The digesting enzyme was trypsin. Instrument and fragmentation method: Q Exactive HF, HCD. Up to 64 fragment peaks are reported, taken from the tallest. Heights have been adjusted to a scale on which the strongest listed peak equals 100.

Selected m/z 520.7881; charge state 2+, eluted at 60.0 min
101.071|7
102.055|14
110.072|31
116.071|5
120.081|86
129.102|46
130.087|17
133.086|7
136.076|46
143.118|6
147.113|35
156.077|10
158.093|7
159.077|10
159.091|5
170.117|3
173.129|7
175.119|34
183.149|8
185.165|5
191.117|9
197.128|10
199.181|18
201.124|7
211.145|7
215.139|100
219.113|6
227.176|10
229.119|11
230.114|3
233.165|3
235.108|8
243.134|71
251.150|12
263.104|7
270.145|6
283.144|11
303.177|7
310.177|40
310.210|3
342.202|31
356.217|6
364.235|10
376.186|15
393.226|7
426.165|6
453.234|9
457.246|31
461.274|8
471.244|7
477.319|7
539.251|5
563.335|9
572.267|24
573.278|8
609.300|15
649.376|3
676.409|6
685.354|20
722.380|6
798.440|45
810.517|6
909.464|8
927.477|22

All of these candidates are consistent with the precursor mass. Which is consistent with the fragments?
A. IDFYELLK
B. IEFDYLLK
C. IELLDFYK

IELLDFYK, candidate C.

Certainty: confident, 99%
Annotation: 215.139 = a2, 120.081 = immonium F, 243.134 = b2, 136.076 = immonium Y, 129.102 = y1-H2O, 798.440 = y6, 310.177 = y2, 147.113 = y1, 457.246 = y3, 342.202 = int. LLD, 572.267 = y4, 927.477 = y7, 685.354 = y5, 199.181 = int. LL-CO, 130.087 = y1-NH3, 376.186 = int. LDF, 102.055 = immonium E, 229.119 = int. LD, 227.176 = int. LL, 235.108 = int. DF-CO, 909.464 = y7-H2O, 263.104 = int. DF, 471.244 = int. ELLD, 201.124 = int. LD-CO, 356.217 = b3, 426.165 = int. DFY, 539.251 = int. LDFY